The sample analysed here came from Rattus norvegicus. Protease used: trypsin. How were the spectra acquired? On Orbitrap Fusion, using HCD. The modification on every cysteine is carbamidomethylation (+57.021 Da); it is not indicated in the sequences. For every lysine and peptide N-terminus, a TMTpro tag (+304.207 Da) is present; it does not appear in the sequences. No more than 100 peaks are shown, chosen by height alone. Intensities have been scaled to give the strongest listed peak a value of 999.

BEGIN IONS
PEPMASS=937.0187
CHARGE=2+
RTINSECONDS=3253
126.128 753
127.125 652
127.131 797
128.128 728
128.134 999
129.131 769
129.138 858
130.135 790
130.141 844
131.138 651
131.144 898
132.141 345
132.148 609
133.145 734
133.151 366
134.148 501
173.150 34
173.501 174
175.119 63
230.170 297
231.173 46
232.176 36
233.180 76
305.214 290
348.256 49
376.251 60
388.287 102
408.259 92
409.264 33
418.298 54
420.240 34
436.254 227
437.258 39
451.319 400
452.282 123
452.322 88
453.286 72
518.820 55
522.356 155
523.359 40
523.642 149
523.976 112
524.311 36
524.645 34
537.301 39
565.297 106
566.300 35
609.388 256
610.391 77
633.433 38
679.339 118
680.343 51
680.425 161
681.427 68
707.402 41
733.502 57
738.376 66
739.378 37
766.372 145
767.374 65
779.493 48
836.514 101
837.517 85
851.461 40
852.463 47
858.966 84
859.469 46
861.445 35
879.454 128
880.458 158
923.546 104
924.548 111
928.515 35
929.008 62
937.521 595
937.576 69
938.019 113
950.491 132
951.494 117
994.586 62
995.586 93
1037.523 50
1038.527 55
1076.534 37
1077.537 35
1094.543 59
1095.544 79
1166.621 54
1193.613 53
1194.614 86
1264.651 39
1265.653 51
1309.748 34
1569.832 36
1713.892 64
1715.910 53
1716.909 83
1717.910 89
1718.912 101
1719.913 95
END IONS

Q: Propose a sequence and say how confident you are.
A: {"MENSLASGVASAK": "secure"}

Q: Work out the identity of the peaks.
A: 126.128 reporter ion | 127.125 reporter ion | 127.131 reporter ion | 128.128 reporter ion | 128.134 reporter ion | 129.131 reporter ion | 129.138 reporter ion | 130.135 reporter ion | 130.141 reporter ion | 131.138 reporter ion | 131.144 reporter ion | 132.141 reporter ion | 132.148 reporter ion | 133.145 reporter ion | 133.151 reporter ion | 134.148 reporter ion | 305.214 intact tag | 408.259 a1 | 409.264 a1 isotope | 436.254 b1 | 437.258 b1 isotope | 451.319 y1 | 452.322 y1 isotope | 522.356 y2 | 523.359 y2 isotope | 537.301 a2 | 565.297 b2 | 566.300 b2 isotope | 609.388 y3 | 610.391 y3 isotope | 679.339 b3 | 680.343 b3 isotope | 680.425 y4 | 681.427 y4 isotope | 738.376 a4 | 739.378 a4 isotope | 766.372 b4 | 767.374 b4 isotope | 779.493 y5 | 836.514 y6 | 837.517 y6 isotope | 851.461 a5 | 861.445 b5-H2O | 879.454 b5 | 923.546 y7 | 924.548 y7 isotope | 950.491 b6 | 951.494 b6 isotope | 994.586 y8 | 1037.523 b7 | 1038.527 b7 isotope | 1076.534 b8-H2O | 1077.537 b8-H2O isotope | 1094.543 b8 | 1095.544 b8 isotope | 1193.613 b9 | 1264.651 b10 | 1265.653 b10 isotope

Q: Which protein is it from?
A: Spliceosome associated factor 3, U4/U6 recycling protein (Sart3, D3ZAS8), residues 664 to 676.

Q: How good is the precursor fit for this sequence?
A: The theoretical value, m/z 937.0209, yields a relative error of -2.3 ppm.

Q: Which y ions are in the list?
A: y1, y2, y3, y4, y5, y6, y7 and y8.